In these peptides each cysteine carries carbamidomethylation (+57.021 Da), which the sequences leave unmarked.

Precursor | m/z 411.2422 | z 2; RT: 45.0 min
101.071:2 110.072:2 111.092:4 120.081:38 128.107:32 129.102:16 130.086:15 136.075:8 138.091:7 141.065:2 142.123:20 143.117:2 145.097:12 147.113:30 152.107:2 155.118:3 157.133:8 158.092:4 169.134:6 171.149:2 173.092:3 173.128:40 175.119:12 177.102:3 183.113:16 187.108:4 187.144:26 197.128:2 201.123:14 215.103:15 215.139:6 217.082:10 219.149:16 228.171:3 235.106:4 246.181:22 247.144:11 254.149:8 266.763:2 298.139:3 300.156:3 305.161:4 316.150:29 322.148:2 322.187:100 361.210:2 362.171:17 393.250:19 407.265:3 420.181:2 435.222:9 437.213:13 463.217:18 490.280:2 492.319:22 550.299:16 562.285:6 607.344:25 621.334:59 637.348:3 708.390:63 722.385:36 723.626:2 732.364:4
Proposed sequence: ITDVFVK
Chance of being right: 99%
Not ruled out: nothing close
Chemical formula: C39H64N8O11
Theoretical neutral mass: 820.4695 Da
Protein match: Protein NDNF (NDNF, Q8TB73)
Residues: 350-356
Precursor neutral mass: 820.470 Da
Order taken from the database: none
Fragment ions:
101.071 2 ?
110.072 2 ?
111.092 4 ?
120.081 38 F immonium
128.107 32 ?
129.102 16 y1-H2O
130.086 15 y1-NH3
136.075 8 ?
138.091 7 ?
141.065 2 ?
142.123 20 ?
143.117 2 ?
145.097 12 ?
147.113 30 y1
152.107 2 ?
155.118 3 ?
157.133 8 ?
158.092 4 ?
169.134 6 ?
171.149 2 ?
173.092 3 ?
173.128 40 ?
175.119 12 ?
177.102 3 ?
183.113 16 ?
187.108 4 ?
187.144 26 a2
197.128 2 b2-H2O
201.123 14 ?
215.103 15 ?
215.139 6 b2
217.082 10 ?
219.149 16 ?
228.171 3 y2-H2O
235.106 4 ?
246.181 22 y2
247.144 11 ?
254.149 8 ?
266.763 2 ?
298.139 3 int(TDV-H2O)
300.156 3 ?
305.161 4 ?
316.150 29 int(TDV)
322.148 2 ?
322.187 100 ?
361.210 2 ?
362.171 17 int(DVF)
393.250 19 y3
407.265 3 ?
420.181 2 ?
435.222 9 ?
437.213 13 ?
463.217 18 int(TDVF)
490.280 2 ?
492.319 22 y4
550.299 16 ?
562.285 6 ?
607.344 25 y5
621.334 59 ?
637.348 3 ?
708.390 63 y6
722.385 36 ?
723.626 2 ?
732.364 4 ?
Apparently also in the isolation window: VTAIDFR/2 at m/z 411.23, with y1 175.119, b2 201.123, y2 322.187, y3 437.213, y4 550.299, y5 621.334, y6 722.385

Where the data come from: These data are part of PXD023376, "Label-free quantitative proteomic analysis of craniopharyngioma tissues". Organism: Homo sapiens. Sample conditions: material: tumor tissue; clinical group: adamantinomatous craniopharyngioma. The digesting enzyme was trypsin. For these measurements the instrument was Q Exactive Plus and fragmentation was done by HCD.